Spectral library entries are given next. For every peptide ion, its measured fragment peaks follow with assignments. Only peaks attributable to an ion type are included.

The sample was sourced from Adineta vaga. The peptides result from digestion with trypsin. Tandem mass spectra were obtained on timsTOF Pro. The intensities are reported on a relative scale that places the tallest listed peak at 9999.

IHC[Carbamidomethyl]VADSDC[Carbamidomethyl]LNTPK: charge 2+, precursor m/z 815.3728
244.161 | 1976 <y2>
251.150 | 5449 <b2>
298.096 | 952 <internal HC[Carbamidomethyl]>
345.216 | 635 <y3>
411.183 | 7676 <b3>
446.168 | 1555 <internal C[Carbamidomethyl]VAD>
459.254 | 2178 <y4>
482.256 | 1379 <a4>
510.253 | 3192 <b4>
581.288 | 5916 <b5>
685.284 | 728 <b12-NH3 2+>
696.312 | 4319 <b6>
732.374 | 2457 <y6>
750.315 | 886 <y13-NH3 2+>
758.827 | 8335 <y13 2+>
759.332 | 9999 <y13 2+ 13C>
806.366 | 4138 <precursor-H2O 2+>
847.402 | 646 <y7>
898.370 | 854 <b8>
934.430 | 2727 <y8>
1032.430 | 624 <y9-NH3>
1049.457 | 3554 <y9>
1120.498 | 6150 <y10>
1219.562 | 4821 <y11>
1285.526 | 750 <b11>
1379.591 | 6634 <y12>
1386.585 | 1237 <b12>
Estimated confidence: confident